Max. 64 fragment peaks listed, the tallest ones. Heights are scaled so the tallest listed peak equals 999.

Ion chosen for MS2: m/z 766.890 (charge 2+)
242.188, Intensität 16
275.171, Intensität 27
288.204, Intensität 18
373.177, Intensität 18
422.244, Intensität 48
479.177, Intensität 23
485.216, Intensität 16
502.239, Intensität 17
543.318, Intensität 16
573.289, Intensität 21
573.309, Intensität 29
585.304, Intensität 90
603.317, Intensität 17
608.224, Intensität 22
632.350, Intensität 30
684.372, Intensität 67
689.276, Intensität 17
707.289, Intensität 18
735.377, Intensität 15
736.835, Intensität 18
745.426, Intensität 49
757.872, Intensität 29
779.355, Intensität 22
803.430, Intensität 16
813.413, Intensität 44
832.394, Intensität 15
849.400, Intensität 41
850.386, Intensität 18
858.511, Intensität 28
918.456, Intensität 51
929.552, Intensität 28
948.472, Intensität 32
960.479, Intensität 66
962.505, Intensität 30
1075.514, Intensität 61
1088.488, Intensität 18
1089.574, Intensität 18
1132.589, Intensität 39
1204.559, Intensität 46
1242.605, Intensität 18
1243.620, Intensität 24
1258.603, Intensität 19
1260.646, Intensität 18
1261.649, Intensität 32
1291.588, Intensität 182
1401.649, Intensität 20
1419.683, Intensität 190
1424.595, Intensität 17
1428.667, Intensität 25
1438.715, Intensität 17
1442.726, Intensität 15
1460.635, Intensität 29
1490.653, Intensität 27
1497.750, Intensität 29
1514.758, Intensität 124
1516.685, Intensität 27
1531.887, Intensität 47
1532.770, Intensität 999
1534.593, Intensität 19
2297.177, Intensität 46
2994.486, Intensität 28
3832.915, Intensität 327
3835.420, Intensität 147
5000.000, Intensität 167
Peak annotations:
ion	m/z
prec	1532.770
y12	1419.683
y11	1291.588
y5	585.304
y6	684.372
y8	960.479
y9	1075.514
y4	422.244
y10	1204.559
y7	813.413
b7	849.400
b8	948.472
y3	275.171
int. SEDF	479.177
b5	573.289
b10	1258.603
b2	242.188
Best match: LKSEDFEVYFAGK - 0.99
Monoisotopic mass: 1531.7559 Da; Bonds covered: 10 of 12; Observed mass: 1531.765 Da; Order not shown by the fragments: A11-K13

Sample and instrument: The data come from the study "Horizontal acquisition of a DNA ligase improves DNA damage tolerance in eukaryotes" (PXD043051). The sample was obtained from Adineta vaga. Sample conditions: material: whole animal soluble protein extract. Proteolysis: trypsin. The mass spectrometer used for acquisition was timsTOF Pro.